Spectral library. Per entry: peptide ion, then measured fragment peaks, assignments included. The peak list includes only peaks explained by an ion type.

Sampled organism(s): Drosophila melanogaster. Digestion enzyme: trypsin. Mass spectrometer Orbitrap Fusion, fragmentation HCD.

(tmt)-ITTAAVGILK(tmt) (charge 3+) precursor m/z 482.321
143.118	13	internal-AV-CO
157.097	1	internal-VG
171.113	4	internal-AV
228.134	1	internal-AVG
230.170	22	cleaved tag
245.183	1	y2^2
315.259	5	a1
343.254	11	b1
359.249	2	y1-NH3
376.275	77	y1
444.301	8	b2
489.359	99	y2
517.354	2	a3
527.339	10	b3-H2O
545.349	22	b3
588.391	7	a4
598.376	8	b4-H2O
602.444	12	y3
616.386	74	b4
659.429	9	a5
659.465	43	y4
669.412	1	b5-H2O
687.423	100	b5
758.496	2	a6
758.534	3	y5
786.492	15	b6
843.513	49	b7
956.599	2	b8
Confidence: 0.99

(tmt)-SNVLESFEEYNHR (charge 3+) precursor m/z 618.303
120.081	31	imm(F)
136.076	19	imm(Y)
158.093	12	y1-NH3
175.119	48	y1
230.170	83	cleaved tag
295.152	5	y2-NH3
312.178	10	y2
317.202	5	b1
330.166	7	internal-LES
403.250	5	a2
409.194	5	y3-NH3
426.221	9	y3
431.245	55	b2
502.319	36	a3
530.314	100	b3
589.284	23	y4
643.398	40	b4
700.316	5	y5-H2O
718.327	29	y5
772.441	30	b5
829.360	8	y6-H2O
841.462	15	b6-H2O
847.370	32	y6
859.473	16	b6
994.436	14	y7
1081.470	20	y8
1192.503	6	y9-H2O
1210.513	10	y9
Confidence: 0.99

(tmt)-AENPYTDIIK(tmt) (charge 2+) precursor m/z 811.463
136.076	3	imm(Y)
212.103	2	internal-NP
230.170	100	cleaved tag
233.128	5	internal-PY-CO
244.093	2	internal-EN
261.123	3	internal-PY
273.212	20	a1
301.207	26	b1
330.166	2	internal-TDI
359.249	2	y1-NH3
362.171	3	internal-PYT
376.276	65	y1
402.255	18	a2
430.250	51	b2
477.198	13	internal-PYTD
489.360	29	y2
516.298	21	a3
527.266	4	b3-NH3
544.293	64	b3
590.282	6	internal-PYTDI
602.444	41	y3
641.346	10	b4
703.366	2	internal-PYTDII
717.471	17	y4
776.414	10	a5
787.383	2	b5-NH3
802.460	6	p-H2O^2
802.954	11	p-NH3^2
804.410	14	b5
818.519	20	y5
877.462	3	a6
887.445	2	b6-H2O
905.457	8	b6
981.582	7	y6
1002.473	3	b7-H2O
1003.458	4	b7-NH3
1020.484	62	b7
1060.625	3	y7-H2O
1078.635	35	y7
1105.573	3	a8
1133.568	18	b8
1175.655	2	y8-NH3
1192.678	8	y8
1246.652	10	b9
1321.721	4	y9
Confidence: 0.99